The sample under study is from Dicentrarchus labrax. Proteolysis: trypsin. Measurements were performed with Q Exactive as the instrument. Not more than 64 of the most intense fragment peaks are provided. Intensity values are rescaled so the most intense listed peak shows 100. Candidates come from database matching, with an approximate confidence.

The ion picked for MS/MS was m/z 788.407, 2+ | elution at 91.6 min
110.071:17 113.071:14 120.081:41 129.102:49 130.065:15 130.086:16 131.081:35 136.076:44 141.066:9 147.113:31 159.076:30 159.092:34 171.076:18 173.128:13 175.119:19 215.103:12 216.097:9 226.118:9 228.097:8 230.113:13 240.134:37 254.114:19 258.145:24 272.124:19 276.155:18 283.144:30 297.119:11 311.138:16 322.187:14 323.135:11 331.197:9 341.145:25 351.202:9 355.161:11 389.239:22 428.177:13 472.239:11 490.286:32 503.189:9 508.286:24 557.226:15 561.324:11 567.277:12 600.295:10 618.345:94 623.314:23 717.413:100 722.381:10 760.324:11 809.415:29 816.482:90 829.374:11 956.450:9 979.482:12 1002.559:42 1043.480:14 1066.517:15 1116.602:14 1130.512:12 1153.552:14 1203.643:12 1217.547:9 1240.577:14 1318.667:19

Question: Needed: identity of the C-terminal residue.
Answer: Lysine, K.

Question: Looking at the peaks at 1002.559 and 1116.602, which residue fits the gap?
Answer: That is a gap of 114.043, so it matches asparagine (N) (residue mass 114.043).

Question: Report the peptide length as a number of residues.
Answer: Residues: 15.

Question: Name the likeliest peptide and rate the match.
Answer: GTVDSNWVVGATLEK, 99%

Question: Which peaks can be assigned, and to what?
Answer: 129.102 (y1-H2O) | 130.086 (y1-NH3) | 131.081 (a2) | 141.066 (b2-H2O) | 147.113 (y1) | 159.076 (b2) | 159.092 (W immonium) | 215.103 (VD internal) | 230.113 (GAT internal) | 240.134 (b3-H2O) | 258.145 (b3) | 276.155 (y2) | 355.161 (b4-H2O) | 389.239 (y3) | 490.286 (y4) | 503.189 (DSNW internal) | 561.324 (y5) | 618.345 (y6) | 717.413 (y7) | 760.324 (b7) | 816.482 (y8) | 1002.559 (y9) | 1116.602 (y10) | 1203.643 (y11) | 1318.667 (y12)

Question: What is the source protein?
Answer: Translocase of outer mitochondrial membrane 40 homolog (yeast) (tomm40, A0A8C4DA18), residues 320 to 334.

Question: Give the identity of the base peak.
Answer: m/z 717.413 is y7: the last 7 residues (VGATLEK), charge 1+.

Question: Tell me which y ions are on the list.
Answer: y1, y2, y3, y4, y5, y6, y7, y8, y9, y10, y11 and y12.

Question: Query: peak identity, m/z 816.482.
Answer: Identity of m/z 816.482: y8 - the last 8 residues (VVGATLEK), charge 1+.